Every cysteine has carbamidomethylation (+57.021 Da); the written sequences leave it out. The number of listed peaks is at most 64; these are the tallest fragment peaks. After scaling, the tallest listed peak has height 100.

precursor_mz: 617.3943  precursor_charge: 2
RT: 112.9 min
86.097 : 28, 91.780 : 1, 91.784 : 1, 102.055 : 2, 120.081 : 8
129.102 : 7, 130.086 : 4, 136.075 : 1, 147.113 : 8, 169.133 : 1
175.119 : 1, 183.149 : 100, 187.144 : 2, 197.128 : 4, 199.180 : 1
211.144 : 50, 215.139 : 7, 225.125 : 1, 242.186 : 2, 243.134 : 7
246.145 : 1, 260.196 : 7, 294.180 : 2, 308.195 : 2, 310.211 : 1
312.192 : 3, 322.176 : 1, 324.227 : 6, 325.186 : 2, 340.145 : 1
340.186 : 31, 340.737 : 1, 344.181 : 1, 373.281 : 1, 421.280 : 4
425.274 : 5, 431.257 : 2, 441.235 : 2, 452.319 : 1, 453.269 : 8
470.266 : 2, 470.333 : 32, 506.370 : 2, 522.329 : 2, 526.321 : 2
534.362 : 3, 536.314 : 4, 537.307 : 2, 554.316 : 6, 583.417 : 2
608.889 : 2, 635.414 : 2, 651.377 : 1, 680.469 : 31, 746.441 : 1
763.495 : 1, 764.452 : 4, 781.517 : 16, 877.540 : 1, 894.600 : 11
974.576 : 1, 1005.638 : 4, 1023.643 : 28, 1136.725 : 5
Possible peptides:
* PIELTPLPLLK: high
Mods: none; Precursor error: -0.3 ppm; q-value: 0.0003; Protein match: Serine/threonine-protein phosphatase 2A 56 kDa regulatory subunit epsilon isoform (Ppp2r5e, Q61151); Order not fixed by the main ion series: none
Fragment annotation: 183.149 -> a2, 211.144 -> b2, 470.333 -> y4, 340.186 -> b3, 680.469 -> y6, 86.097 -> immonium L/I, 1023.643 -> y9, 781.517 -> y7, 894.600 -> y8, 453.269 -> b4, 147.113 -> y1, 260.196 -> y2, 243.134 -> internal IE, 215.139 -> internal LT, 129.102 -> y1-H2O, 554.316 -> b5, 324.227 -> internal LPL, 425.274 -> a4, 1136.725 -> y10, 421.280 -> internal PLPL, 197.128 -> internal LT-H2O, 764.452 -> b7, 1005.638 -> y9-H2O, 130.086 -> y1-NH3, 534.362 -> internal PLPLL, 312.192 -> a3, 308.195 -> internal PLP, 441.235 -> internal ELTP, 583.417 -> y5, 526.321 -> a5, 187.144 -> internal LT-CO, 242.186 -> y2-H2O, 102.055 -> immonium E, 322.176 -> b3-H2O, 651.377 -> b6, 746.441 -> b7-H2O, 373.281 -> y3, 344.181 -> internal ELT, 340.737 -> y6^2, 225.125 -> internal IE-H2O, 452.319 -> y4-H2O

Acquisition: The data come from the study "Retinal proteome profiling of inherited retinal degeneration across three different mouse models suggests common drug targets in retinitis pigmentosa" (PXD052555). organism=Mus musculus. Experimental condition: material: retina; genotype: Pde6b rd10 homozygous; health: retinitis pigmentosa model; time: postnatal day 38; setting: dark rearing to postnatal day 28, then cyclic light rearing for 9 days; sex: male. Digestion protease: trypsin. Spectra were recorded on Q Exactive using HCD fragmentation.